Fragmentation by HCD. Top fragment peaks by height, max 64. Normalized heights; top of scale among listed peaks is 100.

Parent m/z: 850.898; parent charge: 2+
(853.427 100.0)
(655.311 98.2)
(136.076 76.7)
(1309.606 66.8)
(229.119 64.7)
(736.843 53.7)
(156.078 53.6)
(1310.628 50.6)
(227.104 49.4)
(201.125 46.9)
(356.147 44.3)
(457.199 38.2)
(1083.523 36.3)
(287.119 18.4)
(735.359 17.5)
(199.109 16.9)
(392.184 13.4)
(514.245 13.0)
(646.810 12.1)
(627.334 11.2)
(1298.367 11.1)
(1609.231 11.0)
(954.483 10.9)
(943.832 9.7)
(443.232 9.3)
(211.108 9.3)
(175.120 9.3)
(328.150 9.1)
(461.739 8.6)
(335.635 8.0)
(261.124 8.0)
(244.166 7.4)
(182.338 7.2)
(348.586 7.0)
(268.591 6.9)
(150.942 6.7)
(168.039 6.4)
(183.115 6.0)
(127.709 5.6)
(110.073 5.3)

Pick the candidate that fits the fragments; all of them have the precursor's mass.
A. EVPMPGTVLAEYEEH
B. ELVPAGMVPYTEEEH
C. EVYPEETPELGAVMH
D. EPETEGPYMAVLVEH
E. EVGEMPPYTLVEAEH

Final answer: C, EVYPEETPELGAVMH.

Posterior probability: 99%
Annotation: 156.078 y1, 287.119 y2, 514.245 y5, 627.334 y6, 853.427 y8, 954.483 y9, 1083.523 y10, 1309.606 y12, 655.311 y12(2+), 736.843 y13(2+), 229.119 b2, 392.184 b3, 211.108 b2-H2O, 201.125 a2, 199.109 TP internal, 227.104 PE internal, 261.124 YP internal, 328.150 ETP internal, 356.147 PEE internal, 110.073 H immonium, 136.076 Y immonium